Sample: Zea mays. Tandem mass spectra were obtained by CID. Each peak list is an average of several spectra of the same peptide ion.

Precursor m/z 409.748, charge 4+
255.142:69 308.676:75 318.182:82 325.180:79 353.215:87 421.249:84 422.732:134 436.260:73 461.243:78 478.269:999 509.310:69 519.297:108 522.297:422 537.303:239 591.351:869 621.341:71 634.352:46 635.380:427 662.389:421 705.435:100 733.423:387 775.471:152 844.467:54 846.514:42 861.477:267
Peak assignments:
ion	m/z
y3 +FVR	421.249
y4 +G	478.269
y5 +L	591.351
y6 +A	662.389
y7 +L	775.471
b4	436.260
b5 +T	537.303
b6 +P	634.352
b7 +V	733.423
b8 +Q	861.477
y4-NH3	461.243
b5-H2O	519.297
b6-H2O 2+	308.676
b8-NH3 2+	422.732
a5	509.310
a7	705.435
int. PVQ	325.180
Sequence: KHGLTPVQLALGFVR
Conf.: 0.99
Modifications: none; Theoretical neutral mass: 1634.9620 Da; Residues the ladder does not order: K1-L4, F13-R15